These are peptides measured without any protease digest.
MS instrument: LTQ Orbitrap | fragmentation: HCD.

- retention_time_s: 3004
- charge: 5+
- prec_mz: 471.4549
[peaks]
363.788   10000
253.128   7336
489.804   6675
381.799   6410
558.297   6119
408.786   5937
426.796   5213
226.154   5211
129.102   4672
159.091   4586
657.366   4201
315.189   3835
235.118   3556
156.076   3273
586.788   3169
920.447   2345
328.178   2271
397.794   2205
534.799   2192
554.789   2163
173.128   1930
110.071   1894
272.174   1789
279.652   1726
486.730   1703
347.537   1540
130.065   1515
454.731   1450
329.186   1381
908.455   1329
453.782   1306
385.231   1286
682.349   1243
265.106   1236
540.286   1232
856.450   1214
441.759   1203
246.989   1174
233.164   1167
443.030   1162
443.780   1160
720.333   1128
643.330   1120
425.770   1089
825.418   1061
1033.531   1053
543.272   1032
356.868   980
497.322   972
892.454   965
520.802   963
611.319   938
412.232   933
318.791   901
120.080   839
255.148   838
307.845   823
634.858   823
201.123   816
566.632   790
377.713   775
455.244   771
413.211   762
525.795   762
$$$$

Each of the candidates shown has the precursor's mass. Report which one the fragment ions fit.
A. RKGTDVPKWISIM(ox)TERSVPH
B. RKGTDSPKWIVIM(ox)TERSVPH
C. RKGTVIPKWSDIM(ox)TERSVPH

Selected: A, RKGTDVPKWISIM(ox)TERSVPH. Matching the b and y ions to the spectrum gives 17 for A, 9 for B and 8 for C.

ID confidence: 0.99
Peak annotations:
| m/z | ion |
|---|---|
| 156.076 | y1 |
| 253.128 | y2 |
| 825.418 | y7 |
| 413.211 | y7^2 |
| 486.730 | y8^2 |
| 543.272 | y9^2 |
| 586.788 | y10^2 |
| 643.330 | y11^2 |
| 558.297 | b5 |
| 279.652 | b5^2 |
| 657.366 | b6 |
| 329.186 | b6^2 |
| 377.713 | b7^2 |
| 441.759 | b8^2 |
| 534.799 | b9^2 |
| 356.868 | b9^3 |
| 634.858 | b11^2 |
| 235.118 | y2-18 |
| 908.455 | y8-64 |
| 454.731 | y8-64^2 |
| 554.789 | y10-64^2 |
| 540.286 | b5-18 |
| 525.795 | b9-18^2 |
| 412.232 | PKW internal |
| 110.071 | H immonium |
| 159.091 | W immonium |